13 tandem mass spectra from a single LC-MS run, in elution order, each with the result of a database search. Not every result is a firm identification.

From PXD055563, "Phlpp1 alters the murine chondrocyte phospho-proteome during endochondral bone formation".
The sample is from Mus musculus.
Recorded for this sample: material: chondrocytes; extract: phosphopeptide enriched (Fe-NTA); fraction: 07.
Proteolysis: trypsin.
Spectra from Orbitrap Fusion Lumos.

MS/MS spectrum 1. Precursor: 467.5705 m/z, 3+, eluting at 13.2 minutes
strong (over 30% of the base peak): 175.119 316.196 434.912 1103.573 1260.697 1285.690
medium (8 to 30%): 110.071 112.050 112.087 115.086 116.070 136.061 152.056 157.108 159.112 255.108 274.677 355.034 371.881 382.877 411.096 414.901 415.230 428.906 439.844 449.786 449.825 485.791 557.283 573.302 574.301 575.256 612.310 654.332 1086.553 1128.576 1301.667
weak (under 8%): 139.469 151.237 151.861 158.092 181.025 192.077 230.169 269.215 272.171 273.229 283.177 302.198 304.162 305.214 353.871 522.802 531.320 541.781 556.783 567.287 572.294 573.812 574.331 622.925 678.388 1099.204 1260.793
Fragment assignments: -
Sequence: unassigned

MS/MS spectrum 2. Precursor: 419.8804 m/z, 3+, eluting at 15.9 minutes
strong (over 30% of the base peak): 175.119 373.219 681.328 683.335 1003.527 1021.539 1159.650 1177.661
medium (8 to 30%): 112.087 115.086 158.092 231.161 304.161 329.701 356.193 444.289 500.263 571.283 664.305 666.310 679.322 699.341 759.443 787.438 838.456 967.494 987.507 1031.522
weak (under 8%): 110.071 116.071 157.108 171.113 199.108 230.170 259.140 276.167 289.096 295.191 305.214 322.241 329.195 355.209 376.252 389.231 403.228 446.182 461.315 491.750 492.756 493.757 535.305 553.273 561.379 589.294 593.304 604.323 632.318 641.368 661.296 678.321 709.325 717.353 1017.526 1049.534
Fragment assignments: 112.087 = imm. R-17, 157.108 = y1-18, 158.092 = y1-17, 175.119 = y1, 231.161 = b1^2+, 259.140 = y2-17, 276.167 = y2, 295.191 = b2^2+, 305.214 = tag ion, 329.701 = b3-98^2+, 355.209 = y3-18, 356.193 = y3-17, 373.219 = y3, 461.315 = b1, 561.379 = a2, 571.283 = y5-98, 699.341 = y6-98, 787.438 = b4-98
Sequence: [+304.2071]-RQS[+79.9663]EPTR [high, 98%]
Mods: a TMTpro tag on the N-terminus and phosphorylation on S3
Calculated monoisotopic mass: 1256.6199 Da
Protein match: Isoform 2 of Pleckstrin homology domain-containing family G member 3 (Plekhg3, Q4VAC9-2)
Residues: 446-452
Order taken from the database: S3-E4

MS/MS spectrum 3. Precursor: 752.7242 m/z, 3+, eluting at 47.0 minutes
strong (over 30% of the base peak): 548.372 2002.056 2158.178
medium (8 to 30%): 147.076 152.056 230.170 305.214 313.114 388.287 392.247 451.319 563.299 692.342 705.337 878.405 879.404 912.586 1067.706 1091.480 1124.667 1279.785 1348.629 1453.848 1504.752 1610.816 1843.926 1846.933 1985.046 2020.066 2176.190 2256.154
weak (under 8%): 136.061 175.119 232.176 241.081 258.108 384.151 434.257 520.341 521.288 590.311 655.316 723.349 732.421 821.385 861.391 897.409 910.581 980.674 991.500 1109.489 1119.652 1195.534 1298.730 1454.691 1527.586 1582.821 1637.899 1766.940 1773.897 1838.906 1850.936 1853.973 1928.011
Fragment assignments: 305.214 = tag ion, 392.247 = b1, 451.319 = y1, 521.288 = b2, 548.372 = y2, 590.311 = b3-18, 705.337 = b4-18, 723.349 = b4, 732.421 = internal PDSK[+304.2071], 879.404 = b6-98, 980.674 = y3, 1067.706 = y4, 1091.480 = b8-98, 1279.785 = y6, 1610.816 = b10-98, 1637.899 = y10-98, 1766.940 = y11-98, 2256.154 = precursor
Sequence: [+304.2071]-SESDSS[+79.9663]PDSK[+304.2071]PK[+304.2071] [medium, 70%] or [+304.2071]-SESDS[+79.9663]SPDSK[+304.2071]PK[+304.2071] [very low, 15%] or [+304.2071]-SES[+79.9663]DSSPDSK[+304.2071]PK[+304.2071] [very low, 10%]
Too few site-determining ions to place the modification firmly.
Protein match: Serine/arginine repetitive matrix protein 2 (Srrm2, Q8BTI8)
Residues: 1513-1524

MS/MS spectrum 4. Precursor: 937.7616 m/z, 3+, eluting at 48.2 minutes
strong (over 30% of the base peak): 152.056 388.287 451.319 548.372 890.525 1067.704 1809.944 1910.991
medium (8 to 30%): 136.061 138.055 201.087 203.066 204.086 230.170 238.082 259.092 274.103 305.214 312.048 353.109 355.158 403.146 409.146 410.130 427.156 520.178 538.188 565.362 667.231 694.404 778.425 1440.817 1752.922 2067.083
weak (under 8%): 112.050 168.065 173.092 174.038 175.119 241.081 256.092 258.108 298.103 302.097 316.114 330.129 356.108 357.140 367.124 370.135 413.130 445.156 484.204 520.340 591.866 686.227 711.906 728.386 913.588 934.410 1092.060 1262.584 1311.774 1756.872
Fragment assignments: -
Sequence: no reliable match

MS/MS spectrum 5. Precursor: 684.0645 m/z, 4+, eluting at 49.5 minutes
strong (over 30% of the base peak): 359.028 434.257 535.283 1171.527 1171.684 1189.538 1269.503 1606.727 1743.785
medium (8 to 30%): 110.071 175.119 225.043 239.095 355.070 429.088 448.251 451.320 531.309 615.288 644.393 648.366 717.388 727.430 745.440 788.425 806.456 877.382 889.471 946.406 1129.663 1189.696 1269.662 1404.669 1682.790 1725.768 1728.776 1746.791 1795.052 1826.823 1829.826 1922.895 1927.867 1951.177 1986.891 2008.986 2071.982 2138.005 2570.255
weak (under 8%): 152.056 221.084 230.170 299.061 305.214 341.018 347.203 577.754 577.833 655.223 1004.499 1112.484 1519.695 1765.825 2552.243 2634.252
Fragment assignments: 110.071 = imm. H, 175.119 = y1, 305.214 = tag ion, 347.203 = y3, 434.257 = b1, 448.251 = y4, 531.309 = b2, 535.283 = y5, 644.393 = b3, 648.366 = y6, 717.388 = y7-98, 727.430 = b4-18, 745.440 = b4, 788.425 = y8-98, 889.471 = y9-98, 1004.499 = y10-98, 1404.669 = y13-98, 1519.695 = y14-98, 1606.727 = y15-98, 1682.790 = b12-64, 1728.776 = b12-18, 1743.785 = y16-98, 1746.791 = b12, 1829.826 = b13-18
Sequence: [+304.2071]-EPLTM[+15.9949]HSDREDDTAS[+79.9663]ISTATR [high, 99%]
Mods: a TMTpro tag on the N-terminus, oxidation on M5 and phosphorylation on S15
Calculated monoisotopic mass: 2732.2285 Da
Protein match: Kin of IRRE-like protein 1 (Kirrel1, Q80W68)
Residues: 578-598
Order taken from the database: M5-D12, T13-S15, A19-T20

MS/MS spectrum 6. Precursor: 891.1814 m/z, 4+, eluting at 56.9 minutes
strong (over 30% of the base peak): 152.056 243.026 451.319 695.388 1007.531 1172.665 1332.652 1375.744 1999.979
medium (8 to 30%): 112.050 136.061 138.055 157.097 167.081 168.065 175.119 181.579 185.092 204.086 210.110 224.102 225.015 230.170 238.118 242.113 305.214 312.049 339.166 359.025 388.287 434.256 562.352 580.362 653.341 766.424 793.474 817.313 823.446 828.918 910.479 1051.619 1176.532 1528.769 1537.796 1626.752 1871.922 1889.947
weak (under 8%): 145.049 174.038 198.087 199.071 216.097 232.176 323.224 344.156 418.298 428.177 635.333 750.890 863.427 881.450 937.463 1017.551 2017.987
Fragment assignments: 198.087 = internal SGA-18, 216.097 = internal SGA, 224.102 = internal PSG-18, 242.113 = internal PSG, 305.214 = tag ion, 344.156 = internal QSQ, 428.177 = internal PSGAD, 451.319 = y1, 562.352 = y2-18, 580.362 = y2, 695.388 = y3, 766.424 = y4, 817.313 = b7, 823.446 = y5, 828.918 = b12-98^2+, 910.479 = y6, 1007.531 = y7, 1332.652 = b9-98, 1528.769 = b11-98, 1626.752 = b11, 1871.922 = b14-98, 1999.979 = b15-98, 2017.987 = y17-17
Sequence: [+42.0106]-MEEGGRDK[+304.2071]T[+79.9663]PVQSQQPSATTPSGADEK[+304.2071] [fairly high, 95%]
Mods: acetylation on the N-terminus, a TMTpro tag on K8, phosphorylation on T9 and a TMTpro tag on K27
Calculated monoisotopic mass: 3560.6951 Da
Protein match: 26S proteasome non-ATPase regulatory subunit 2 (Psmd2, Q8VDM4)
Residues: 1-27
Order taken from the database: M1-D7, K8-V11, Q12-T20

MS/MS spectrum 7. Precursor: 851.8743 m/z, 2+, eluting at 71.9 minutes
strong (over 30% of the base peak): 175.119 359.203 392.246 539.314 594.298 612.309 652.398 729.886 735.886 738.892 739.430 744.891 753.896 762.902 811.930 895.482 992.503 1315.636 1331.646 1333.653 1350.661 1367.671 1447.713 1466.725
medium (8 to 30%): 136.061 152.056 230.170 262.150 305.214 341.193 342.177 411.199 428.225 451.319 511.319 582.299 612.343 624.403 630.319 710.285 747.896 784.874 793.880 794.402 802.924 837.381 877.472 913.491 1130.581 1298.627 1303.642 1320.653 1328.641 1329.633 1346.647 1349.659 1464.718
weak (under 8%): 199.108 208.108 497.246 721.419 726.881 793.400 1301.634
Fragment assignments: 175.119 = y1, 262.150 = y2, 305.214 = tag ion, 341.193 = y3-18, 342.177 = y3-17, 359.203 = y3, 392.246 = b1, 428.225 = y4-98, 511.319 = a2, 539.314 = b2, 612.309 = y6-98, 624.403 = a3, 652.398 = b3, 710.285 = y6, 721.419 = b4-18, 739.430 = b4, 895.482 = b6-98
Sequence: [+304.2071]-SFISSS[+79.9663]PSS[+79.9663]PSR [fairly high, 90%] or [+304.2071]-SFISS[+79.9663]SPSS[+79.9663]PSR [very low, 5%]
Too few site-determining ions to place the modification firmly.
Mods: a TMTpro tag on the N-terminus, phosphorylation on S6 and phosphorylation on S9
Calculated monoisotopic mass: 1701.7337 Da
Protein match: Sorbin and SH3 domain-containing protein 2 (Sorbs2, Q3UTJ2)
Residues: 374-385
Order taken from the database: S5-S6, P7-S9

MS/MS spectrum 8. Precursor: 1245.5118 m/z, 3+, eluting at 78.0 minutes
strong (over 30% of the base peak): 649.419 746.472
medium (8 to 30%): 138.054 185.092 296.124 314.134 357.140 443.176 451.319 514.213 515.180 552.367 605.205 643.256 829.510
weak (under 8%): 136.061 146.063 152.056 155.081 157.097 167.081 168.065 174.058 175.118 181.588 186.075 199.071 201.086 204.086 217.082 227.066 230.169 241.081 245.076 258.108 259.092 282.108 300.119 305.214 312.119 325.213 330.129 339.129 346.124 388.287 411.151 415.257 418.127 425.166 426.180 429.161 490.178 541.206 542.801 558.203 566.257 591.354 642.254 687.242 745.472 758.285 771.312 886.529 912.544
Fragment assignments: 146.063 = a1, 155.081 = internal PG, 157.097 = internal PS-28, 167.081 = internal PS-18, 174.058 = b1, 185.092 = internal PS, 199.071 = internal SE-18, 201.086 = internal EA, 217.082 = internal SE, 227.066 = internal ED-18, 241.081 = internal EE-18, 245.076 = internal ED, 258.108 = internal EQ, 259.092 = internal EE, 282.108 = internal DPS-18, 296.124 = internal PSE-18, 300.119 = internal DPS, 305.214 = tag ion, 312.119 = internal EEA-18, 314.134 = internal PSE, 325.213 = y3^2+, 330.129 = internal EEA, 346.124 = internal SEE, 357.140 = internal PSGD, 415.257 = y5-98^2+, 418.127 = b3, 429.161 = internal EDPS, 443.176 = internal PSEE, 451.319 = y1, 490.178 = internal PGM[+15.9949]GM, 514.213 = internal PSEEA, 515.180 = b4, 552.367 = y2, 605.205 = internal PGM[+15.9949]GMD, 643.256 = internal PSEEAE, 649.419 = y3, 746.472 = y4, 829.510 = y5-98
Sequence: [+42.0106]-MEDPSEEAEQPSGDPGM[+15.9949]GMDSVEAGDTT[+79.9663]PPTK[+304.2071] [fairly high, 85%]
Mods: acetylation on the N-terminus, oxidation on M17, phosphorylation on T28 and a TMTpro tag on K32
Calculated monoisotopic mass: 3733.5167 Da
Protein match: Phosphatase and actin regulator 4 (Phactr4, Q501J7)
Residues: 1-32
Order taken from the database: E2-D3, S5-T28

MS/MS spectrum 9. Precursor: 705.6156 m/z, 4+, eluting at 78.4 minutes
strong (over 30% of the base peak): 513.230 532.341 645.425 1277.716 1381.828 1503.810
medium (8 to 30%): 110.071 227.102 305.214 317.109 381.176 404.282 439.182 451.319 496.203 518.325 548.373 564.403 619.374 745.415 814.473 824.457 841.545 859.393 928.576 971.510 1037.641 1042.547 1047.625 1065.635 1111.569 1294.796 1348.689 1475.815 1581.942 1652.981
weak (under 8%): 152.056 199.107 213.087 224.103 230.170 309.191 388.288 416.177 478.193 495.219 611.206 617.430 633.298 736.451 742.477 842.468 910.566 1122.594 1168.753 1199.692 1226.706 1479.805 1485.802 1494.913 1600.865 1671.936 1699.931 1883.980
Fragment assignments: 305.214 = tag ion, 451.319 = y1, 518.325 = b3, 564.403 = y2, 619.374 = b4, 736.451 = y4, 745.415 = b6-98, 842.468 = b7-98, 971.510 = b8-98, 1042.547 = b9-98, 1168.753 = y5, 1294.796 = y7-98, 1381.828 = y8-98, 1479.805 = y8, 1494.913 = y9-98, 1581.942 = y10-98, 1652.981 = y11-98
Sequence: [+304.2071]-GGVTGS[+79.9663]PEASISGS[+79.9663]K[+304.2071]GDLK[+304.2071] [fairly high, 90%] or [+304.2071]-GGVTGS[+79.9663]PEASIS[+79.9663]GSK[+304.2071]GDLK[+304.2071] [very low, 10%]
Too few site-determining ions to place the modification firmly.
Mods: a TMTpro tag on the N-terminus, phosphorylation on S6, phosphorylation on S14, a TMTpro tag on K15 and a TMTpro tag on K19
Calculated monoisotopic mass: 2818.4337 Da
Protein match: AHNAK nucleoprotein (Ahnak, E9Q616)
Residues: 5499-5517
Order taken from the database: G1-V3, G5-I11, S12-S14, G16-D17

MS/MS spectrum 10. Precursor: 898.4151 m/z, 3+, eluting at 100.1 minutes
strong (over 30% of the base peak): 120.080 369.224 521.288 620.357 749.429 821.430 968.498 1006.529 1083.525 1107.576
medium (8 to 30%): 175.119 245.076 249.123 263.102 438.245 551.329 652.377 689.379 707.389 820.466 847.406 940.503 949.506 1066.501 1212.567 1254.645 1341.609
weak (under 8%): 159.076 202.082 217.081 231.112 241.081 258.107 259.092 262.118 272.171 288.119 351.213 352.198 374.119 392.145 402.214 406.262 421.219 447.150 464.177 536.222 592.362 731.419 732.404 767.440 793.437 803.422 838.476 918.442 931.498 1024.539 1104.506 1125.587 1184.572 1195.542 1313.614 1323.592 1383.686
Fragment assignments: 120.080 = imm. F, 159.076 = internal TG, 175.119 = y1, 202.082 = internal SN, 217.081 = internal DE-28, 231.112 = internal FT-18, 241.081 = internal EE-18, 245.076 = internal DE, 249.123 = internal FT, 258.107 = internal GEA, 259.092 = internal EE, 262.118 = internal NF, 263.102 = internal FD, 272.171 = y2, 288.119 = internal TGE, 351.213 = y3-18, 352.198 = y3-17, 369.224 = y3, 374.119 = internal DEE, 392.145 = internal FDE, 406.262 = b1, 438.245 = y4-98, 464.177 = internal SNFD, 521.288 = b2, 536.222 = y4, 551.329 = y5-98, 592.362 = a3, 620.357 = b3, 652.377 = y6-98, 689.379 = b4-18, 707.389 = b4, 749.429 = y7-98, 793.437 = a5, 803.422 = b5-18, 820.466 = y8-98, 821.430 = b5, 847.406 = y7, 918.442 = y8, 940.503 = a6, 949.506 = y9-98, 968.498 = b6, 1006.529 = y10-98, 1066.501 = b7-17, 1083.525 = b7, 1104.506 = y10, 1107.576 = y11-98, 1184.572 = a8, 1195.542 = b8-17, 1212.567 = b8, 1254.645 = y12-98, 1313.614 = a9, 1323.592 = b9-18, 1341.609 = b9, 1383.686 = y13-98
Sequence: [+304.2071]-TDVSNFDEEFTGEAPTLS[+79.9663]PPR [high, 99%]
Mods: a TMTpro tag on the N-terminus and phosphorylation on S18
Calculated monoisotopic mass: 2692.2230 Da
Protein match: Serine/threonine-protein kinase N1 (Pkn1, P70268)
Residues: 903-923
Order taken from the database: F10-T11, G12-E13, P15-L17

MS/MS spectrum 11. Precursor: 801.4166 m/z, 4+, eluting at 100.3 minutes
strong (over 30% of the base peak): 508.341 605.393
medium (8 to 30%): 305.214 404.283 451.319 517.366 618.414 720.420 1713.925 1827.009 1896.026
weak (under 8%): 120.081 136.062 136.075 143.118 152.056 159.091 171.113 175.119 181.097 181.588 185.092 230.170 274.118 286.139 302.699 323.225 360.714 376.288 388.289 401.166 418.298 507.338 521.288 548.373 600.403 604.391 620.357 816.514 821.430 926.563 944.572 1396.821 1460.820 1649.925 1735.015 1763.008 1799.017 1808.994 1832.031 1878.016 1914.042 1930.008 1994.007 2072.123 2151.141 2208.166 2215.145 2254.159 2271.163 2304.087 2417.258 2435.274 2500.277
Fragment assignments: 143.118 = internal GL-28, 159.091 = imm. W, 171.113 = internal GL, 185.092 = internal PS, 274.118 = internal SW, 286.139 = internal DGL, 305.214 = tag ion, 360.714 = y4^2+, 376.288 = a1, 401.166 = internal DGLD, 404.283 = b1, 451.319 = y1, 508.341 = y2, 517.366 = b2, 600.403 = b3-18, 605.393 = y3, 618.414 = b3, 720.420 = y4, 816.514 = b5, 926.563 = b6-18, 944.572 = b6, 1396.821 = b10-64, 1460.820 = b10, 1713.925 = b13-98, 1827.009 = b14-98, 1914.042 = b15-98, 1994.007 = b15-18, 2215.145 = b17-98, 2500.277 = b20-98
Sequence: [+304.2071]-VLTPTQVM[+15.9949]NRPSS[+79.9663]ISWDGLDPGK[+304.2071] [low, 45%] or [+304.2071]-VLTPTQVM[+15.9949]NRPS[+79.9663]SISWDGLDPGK[+304.2071] [low, 40%] or [+304.2071]-VLTPTQVM[+15.9949]NRPSSIS[+79.9663]WDGLDPGK[+304.2071] [very low, 10%]
Too few site-determining ions to place the modification firmly.
Protein match: Phosphatidylethanolamine-binding protein 1 (Pebp1, P70296)
Residues: 40-62

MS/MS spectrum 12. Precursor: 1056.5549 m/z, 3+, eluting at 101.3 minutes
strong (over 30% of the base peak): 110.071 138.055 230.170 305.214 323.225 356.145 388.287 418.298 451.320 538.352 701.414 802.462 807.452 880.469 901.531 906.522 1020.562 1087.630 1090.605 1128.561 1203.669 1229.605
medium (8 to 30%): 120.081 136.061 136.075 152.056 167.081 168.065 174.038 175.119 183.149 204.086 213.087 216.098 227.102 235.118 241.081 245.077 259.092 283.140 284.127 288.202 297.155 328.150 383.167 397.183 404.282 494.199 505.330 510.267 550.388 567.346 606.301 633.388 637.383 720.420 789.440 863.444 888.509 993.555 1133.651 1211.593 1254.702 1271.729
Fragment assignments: 136.075 = imm. Y, 216.098 = internal SQ, 283.140 = internal PAN, 305.214 = tag ion, 397.183 = internal PANN, 418.298 = b1, 451.320 = y1, 494.199 = internal VNLS[+79.9663], 505.330 = b2, 510.267 = internal PANNL, 538.352 = y2, 633.388 = b3, 701.414 = y3, 720.420 = b4, 789.440 = b5-18, 802.462 = y4, 807.452 = b5, 888.509 = b6-18, 901.531 = y5, 906.522 = b6, 1020.562 = b7, 1087.630 = y7, 1133.651 = b8
Sequence: [+304.2071]-LSQSSVNLS[+79.9663]PSSPANNLSVVTYSK[+304.2071] [medium, 65%] or [+304.2071]-LSQSSVNLSPSS[+79.9663]PANNLSVVTYSK[+304.2071] [very low, 25%] or [+304.2071]-LSQSSVNLSPS[+79.9663]SPANNLSVVTYSK[+304.2071] [very low, 10%]
Too few site-determining ions to place the modification firmly.
Protein match: Protein ILRUN (Ilrun, Q3TT38)
Residues: 257-280

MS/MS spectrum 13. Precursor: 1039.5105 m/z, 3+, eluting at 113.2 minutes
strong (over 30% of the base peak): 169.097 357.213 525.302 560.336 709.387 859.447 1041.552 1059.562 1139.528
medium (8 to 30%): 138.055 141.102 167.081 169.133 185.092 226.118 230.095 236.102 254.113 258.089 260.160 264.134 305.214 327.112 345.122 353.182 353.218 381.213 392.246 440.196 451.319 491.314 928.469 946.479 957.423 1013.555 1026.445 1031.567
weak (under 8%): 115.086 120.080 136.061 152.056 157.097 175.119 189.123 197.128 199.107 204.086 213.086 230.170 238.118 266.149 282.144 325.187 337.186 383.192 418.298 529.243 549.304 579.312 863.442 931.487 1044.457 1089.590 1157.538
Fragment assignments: 141.102 = internal PA-28, 157.097 = internal PS-28, 167.081 = internal PS-18, 169.097 = internal PA, 169.133 = internal PV-28, 185.092 = internal PS, 189.123 = y2, 197.128 = internal PV, 199.107 = internal PT, 226.118 = internal PAG, 230.095 = internal PC[+57.0215]-28, 258.089 = internal PC[+57.0215], 260.160 = y3, 264.134 = internal PSP-18, 266.149 = internal PAP, 282.144 = internal PSP, 305.214 = tag ion, 327.112 = internal PC[+57.0215]S-18, 337.186 = internal PAPA, 345.122 = internal PC[+57.0215]S, 353.182 = internal PSPA, 357.213 = y4, 381.213 = internal PSPV, 383.192 = internal SPTP, 392.246 = b1, 491.314 = b2, 525.302 = y6, 529.243 = internal PC[+57.0215]SLA, 549.304 = internal PVPSPA, 560.336 = b3-98, 579.312 = internal PTPSPV, 709.387 = y8, 859.447 = b6-98, 946.479 = b7-98, 957.423 = b6, 1026.445 = b7-18, 1044.457 = b7, 1059.562 = b8-98, 1089.590 = y12, 1139.528 = b8-18, 1157.538 = b8
Sequence: [+304.2071]-SVS[+79.9663]PSDSLPC[+57.0215]SLAGSPTPSPVPSPAPAGL [fairly high, 85%]
Mods: a TMTpro tag on the N-terminus, phosphorylation on S3 and carbamidomethylation on C10
Calculated monoisotopic mass: 3115.5109 Da
Protein match: Krueppel-like factor 16 (Klf16, P58334)
Residues: 223-251
Order taken from the database: S3-D6, P9-T17, P18-V21, P22-S23, P24-A25, G28-L29